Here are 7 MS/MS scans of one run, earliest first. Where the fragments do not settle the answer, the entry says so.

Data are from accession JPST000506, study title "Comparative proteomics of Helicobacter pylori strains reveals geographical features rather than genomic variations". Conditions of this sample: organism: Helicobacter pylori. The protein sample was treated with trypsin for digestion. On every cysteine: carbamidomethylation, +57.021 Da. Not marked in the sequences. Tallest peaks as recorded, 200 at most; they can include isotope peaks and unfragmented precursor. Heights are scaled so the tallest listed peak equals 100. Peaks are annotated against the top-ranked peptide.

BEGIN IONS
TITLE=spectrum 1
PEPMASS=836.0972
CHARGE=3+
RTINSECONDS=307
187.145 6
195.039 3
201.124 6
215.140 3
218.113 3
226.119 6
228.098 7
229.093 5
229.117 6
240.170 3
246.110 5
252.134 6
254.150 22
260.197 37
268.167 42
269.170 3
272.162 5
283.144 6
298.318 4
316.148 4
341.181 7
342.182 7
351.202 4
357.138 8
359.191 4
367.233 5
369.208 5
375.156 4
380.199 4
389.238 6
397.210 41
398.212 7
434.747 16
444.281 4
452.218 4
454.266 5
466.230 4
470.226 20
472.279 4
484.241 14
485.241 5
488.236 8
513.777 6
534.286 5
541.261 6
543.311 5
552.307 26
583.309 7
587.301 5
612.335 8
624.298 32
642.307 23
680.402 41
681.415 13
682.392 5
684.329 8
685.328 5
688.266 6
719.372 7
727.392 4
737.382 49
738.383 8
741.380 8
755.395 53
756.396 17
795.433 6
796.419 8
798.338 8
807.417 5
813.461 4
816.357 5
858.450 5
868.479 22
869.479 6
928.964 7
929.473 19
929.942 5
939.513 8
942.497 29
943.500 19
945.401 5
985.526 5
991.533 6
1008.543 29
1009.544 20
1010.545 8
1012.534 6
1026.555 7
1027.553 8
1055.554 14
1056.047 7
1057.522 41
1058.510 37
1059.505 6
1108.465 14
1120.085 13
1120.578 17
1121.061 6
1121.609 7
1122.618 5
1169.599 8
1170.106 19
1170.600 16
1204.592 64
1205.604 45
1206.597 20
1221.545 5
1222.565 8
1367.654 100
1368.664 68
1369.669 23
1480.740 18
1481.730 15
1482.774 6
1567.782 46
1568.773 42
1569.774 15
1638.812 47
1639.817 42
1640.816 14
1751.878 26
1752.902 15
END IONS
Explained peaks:
  187.145 internal-TI-CO
  201.124 internal-SI
  215.140 internal-TI
  228.098 internal-SGT-H2O
  229.117 internal-VE
  240.170 a3
  246.110 internal-SGT
  254.150 internal-GTI-H2O
  260.197 y2
  268.167 b3
  269.170 b3+i
  272.162 internal-GTI
  316.148 internal-VES
  359.191 internal-SGTI
  389.238 y3
  397.210 b4
  398.212 b4+i
  466.230 b5-H2O
  484.241 b5
  485.241 b5+i
  534.286 y4-H2O
  541.261 b6
  552.307 y4
  624.298 b7-H2O
  642.307 b7
  680.402 y5
  684.329 y10(2+)
  737.382 b8-H2O
  738.383 b8-H2O+i
  755.395 b8
  756.396 b8+i
  795.433 y6
  868.479 b9
  869.479 b9+i
  939.513 b10
  942.497 y7
  943.500 y7+i
  1008.543 b11-H2O
  1009.544 b11-H2O+i
  1010.545 b11-H2O+2i
  1026.555 b11
  1027.553 b11+i
  1055.554 y18(2+)
  1056.047 y18(2+)+i
  1057.522 y8
  1121.609 b12-H2O
  1122.618 b12-H2O+i
  1169.599 y20(2+)
  1170.106 y20(2+)+i
  1170.600 y20(2+)+2i
  1204.592 y9
  1205.604 y9+i
  1206.597 y9+2i
  1367.654 y10
  1368.664 y10+i
  1369.669 y10+2i
  1480.740 y11
  1567.782 y12
  1568.773 y12+i
  1569.774 y12+2i
  1638.812 y13
  1639.817 y13+i
  1640.816 y13+2i
  1751.878 y14
What it could be:
  PAVESGTIIASIYFDFDKYEIK (prob. 90%)
Modifications: none | Explained intensity: 75% | Neutral mass: 2505.270 Da

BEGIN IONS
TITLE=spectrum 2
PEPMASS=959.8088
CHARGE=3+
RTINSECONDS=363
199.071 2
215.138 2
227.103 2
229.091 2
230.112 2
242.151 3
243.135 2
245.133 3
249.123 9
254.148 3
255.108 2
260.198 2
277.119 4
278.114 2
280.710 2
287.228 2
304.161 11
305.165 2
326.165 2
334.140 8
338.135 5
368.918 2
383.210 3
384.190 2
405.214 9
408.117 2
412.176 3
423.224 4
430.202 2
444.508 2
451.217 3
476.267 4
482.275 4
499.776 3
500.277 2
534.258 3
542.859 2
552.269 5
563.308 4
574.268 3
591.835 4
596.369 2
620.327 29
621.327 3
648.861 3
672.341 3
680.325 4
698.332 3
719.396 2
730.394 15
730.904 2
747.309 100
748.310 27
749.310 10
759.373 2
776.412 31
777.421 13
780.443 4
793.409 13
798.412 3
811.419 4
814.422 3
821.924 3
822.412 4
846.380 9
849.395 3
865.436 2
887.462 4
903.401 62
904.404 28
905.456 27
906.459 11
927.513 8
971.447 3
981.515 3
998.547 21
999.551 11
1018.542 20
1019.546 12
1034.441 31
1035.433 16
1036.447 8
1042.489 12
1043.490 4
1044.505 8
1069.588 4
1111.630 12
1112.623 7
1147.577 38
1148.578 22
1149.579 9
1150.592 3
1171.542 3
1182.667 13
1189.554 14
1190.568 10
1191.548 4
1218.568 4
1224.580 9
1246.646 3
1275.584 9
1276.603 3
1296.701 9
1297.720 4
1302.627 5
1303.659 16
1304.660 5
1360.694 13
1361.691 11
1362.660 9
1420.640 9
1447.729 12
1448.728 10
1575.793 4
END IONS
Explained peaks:
  227.103 b2
  260.198 y2
  338.135 b3-H2O
  451.217 b4-H2O
  476.267 y4
  552.269 b5-H2O
  563.308 y5
  620.327 y6
  621.327 y6+i
  672.341 y14-NH3(2+)
  680.325 b6-H2O
  698.332 b6
  719.396 y7
  759.373 y8-NH3
  776.412 y8
  777.421 y8+i
  793.409 b7-H2O
  811.419 b7
  887.462 y9-H2O
  905.456 y9
  906.459 y9+i
  971.447 b8
  1018.542 y10
  1019.546 y10+i
  1042.489 b9
  1043.490 b9+i
  1147.577 y11
  1148.578 y11+i
  1149.579 y11+2i
  1150.592 y11+3i
  1171.542 b10-H2O
  1189.554 b10
  1246.646 y12
  1302.627 b11
  1303.659 y13
  1304.660 y13+i
  1360.694 y14
  1361.691 y14+i
  1447.729 y15
  1448.728 y15+i
  1575.793 y16
What it could be:
  EPEITQLCAFLQSGGVEIEGVGSSELK (prob. 99%)
Modifications: only the fixed ones | Explained intensity: 39% | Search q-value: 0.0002 | Neutral mass: 2876.405 Da

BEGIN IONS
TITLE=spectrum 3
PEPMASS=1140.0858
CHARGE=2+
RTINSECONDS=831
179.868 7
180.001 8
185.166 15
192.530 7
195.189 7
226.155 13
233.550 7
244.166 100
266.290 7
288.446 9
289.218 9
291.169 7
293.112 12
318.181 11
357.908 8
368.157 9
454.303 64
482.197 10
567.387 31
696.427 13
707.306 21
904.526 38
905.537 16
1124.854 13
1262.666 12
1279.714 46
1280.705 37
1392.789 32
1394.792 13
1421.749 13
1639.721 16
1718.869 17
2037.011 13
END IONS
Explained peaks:
  226.155 y2-H2O
  244.166 y2
  293.112 internal-YE
  318.181 b3
  454.303 y4
  567.387 y5
  696.427 y6
  707.306 b6-NH3
  904.526 y8
  905.537 y8+i
  1262.666 y11-NH3
  1279.714 y11
  1392.789 y12
What it could be:
  LGFYENYLDFIHAELPLPK (prob. 90%)
Modifications: none | Explained intensity: 64% | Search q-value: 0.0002 | Neutral mass: 2278.157 Da

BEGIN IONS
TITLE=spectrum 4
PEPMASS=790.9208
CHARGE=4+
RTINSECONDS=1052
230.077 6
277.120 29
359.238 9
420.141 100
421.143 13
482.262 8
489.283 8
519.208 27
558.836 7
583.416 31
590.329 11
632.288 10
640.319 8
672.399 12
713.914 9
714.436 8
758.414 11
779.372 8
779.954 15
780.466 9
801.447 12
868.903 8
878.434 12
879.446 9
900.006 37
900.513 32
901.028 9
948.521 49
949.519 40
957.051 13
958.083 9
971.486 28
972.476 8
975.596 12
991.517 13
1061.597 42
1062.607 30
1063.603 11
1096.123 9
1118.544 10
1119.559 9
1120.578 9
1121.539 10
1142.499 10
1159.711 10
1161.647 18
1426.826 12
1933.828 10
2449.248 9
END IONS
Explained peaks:
  583.416 y5
  900.006 y15(2+)
  900.513 y15(2+)+i
  971.486 b10
  975.596 y8
  1118.544 b11
  1159.711 y10
What it could be:
  NKPLSTTDGGFMLPLYHELATQYPLLLK (prob. 60%)
Neutral mass: 3159.654 Da

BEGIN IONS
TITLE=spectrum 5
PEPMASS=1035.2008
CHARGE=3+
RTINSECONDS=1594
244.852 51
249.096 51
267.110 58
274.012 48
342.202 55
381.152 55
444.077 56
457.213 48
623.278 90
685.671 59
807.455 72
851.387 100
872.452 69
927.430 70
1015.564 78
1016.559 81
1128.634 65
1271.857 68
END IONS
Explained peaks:
  249.096 b2-H2O
  267.110 b2
  342.202 internal-LEV
  381.152 b3
  623.278 b5
  807.455 y7
  851.387 b7
  1015.564 y9
  1016.559 y9+i
  1128.634 y10
What it could be:
  EHNELEVIDTPLEVDLEIAHLAYIEAK (prob. 90%)
Modifications: none | Explained intensity: 60% | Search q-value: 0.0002 | Neutral mass: 3102.581 Da

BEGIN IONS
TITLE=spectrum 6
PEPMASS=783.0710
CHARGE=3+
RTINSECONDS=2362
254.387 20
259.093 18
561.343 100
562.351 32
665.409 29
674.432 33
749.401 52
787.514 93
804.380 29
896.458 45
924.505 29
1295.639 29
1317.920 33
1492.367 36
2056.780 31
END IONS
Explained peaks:
  259.093 internal-EE
  561.343 y5
  562.351 y5+i
  674.432 y6
  749.401 y14-NH3(2+)
  787.514 y7
  924.505 y17-H2O(2+)
What it could be:
  SSFCITHEVGAEEILLGMLLK (prob. 60%)
Neutral mass: 2346.191 Da

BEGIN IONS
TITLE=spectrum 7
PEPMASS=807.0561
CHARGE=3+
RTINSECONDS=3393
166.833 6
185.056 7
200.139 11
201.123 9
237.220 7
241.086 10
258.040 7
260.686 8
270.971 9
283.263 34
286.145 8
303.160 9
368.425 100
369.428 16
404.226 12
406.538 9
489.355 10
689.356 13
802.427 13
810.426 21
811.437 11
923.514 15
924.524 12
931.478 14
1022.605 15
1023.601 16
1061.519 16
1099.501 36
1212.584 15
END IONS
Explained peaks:
  689.356 y6
  802.427 y7
  810.426 b7
  931.478 y8
  1099.501 b9
  1212.584 b10
What it could be:
  DMTIVHLCEIFEEINEDALK (prob. 90%)
Modifications: only the fixed ones | Explained intensity: 24% | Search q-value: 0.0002 | Neutral mass: 2418.146 Da